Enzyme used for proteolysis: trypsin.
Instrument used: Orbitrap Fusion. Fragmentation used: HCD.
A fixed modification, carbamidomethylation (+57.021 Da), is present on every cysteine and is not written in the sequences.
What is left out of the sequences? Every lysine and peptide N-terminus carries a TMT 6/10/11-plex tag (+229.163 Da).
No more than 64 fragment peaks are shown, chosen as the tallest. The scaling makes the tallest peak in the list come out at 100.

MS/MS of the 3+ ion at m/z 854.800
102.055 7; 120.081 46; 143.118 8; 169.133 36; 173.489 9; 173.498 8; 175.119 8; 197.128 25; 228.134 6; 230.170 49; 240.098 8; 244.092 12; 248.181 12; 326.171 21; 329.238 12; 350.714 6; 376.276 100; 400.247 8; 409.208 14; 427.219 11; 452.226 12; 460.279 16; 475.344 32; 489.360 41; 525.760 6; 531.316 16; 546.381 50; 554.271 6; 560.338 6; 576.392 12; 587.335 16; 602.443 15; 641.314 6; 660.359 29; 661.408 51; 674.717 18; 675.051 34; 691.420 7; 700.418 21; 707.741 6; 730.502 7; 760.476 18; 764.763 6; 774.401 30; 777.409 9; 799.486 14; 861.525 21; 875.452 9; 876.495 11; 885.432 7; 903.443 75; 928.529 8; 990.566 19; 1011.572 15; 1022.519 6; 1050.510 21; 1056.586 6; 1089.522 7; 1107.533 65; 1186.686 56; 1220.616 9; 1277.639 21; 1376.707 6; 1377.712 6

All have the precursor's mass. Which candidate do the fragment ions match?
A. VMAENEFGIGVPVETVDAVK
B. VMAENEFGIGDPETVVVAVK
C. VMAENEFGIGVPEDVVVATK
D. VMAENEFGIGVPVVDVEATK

Result: A, VMAENEFGIGVPVETVDAVK. b and y ions with a match: 19 for A, 13 for B, 13 for C and 14 for D.

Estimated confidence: firm
Labelled peaks:
102.055  immonium E
120.081  immonium F
169.133  VP-CO internal
197.128  VP internal
228.134  GIG internal
230.170  tag ion
244.092  EN internal
326.171  PVE internal
329.238  b_1
376.276  y_1
427.219  PVET internal
460.279  b_2
475.344  y_2
531.316  b_3
546.381  y_3
641.314  PVETVD internal
660.359  b_4
661.408  y_4
760.476  y_5
774.401  b_5
861.525  y_6
875.452  a_6
885.432  b_6-H2O
903.443  b_6
990.566  y_7
1022.519  a_7
1050.510  b_7
1089.522  b_8-H2O
1107.533  b_8
1186.686  y_9
1220.616  b_9
1277.639  b_10
1376.707  b_11
1377.712  b_11 iso1
Probably co-isolated: SAQALVEQMVNEGVNADSIK/3 at m/z 854.46, with y_2 489.360, y_3 576.392, b_4 587.335, y_4 691.420, b_5 700.418, b_6 799.486, y_6 876.495, b_7 928.529, b_8 1056.586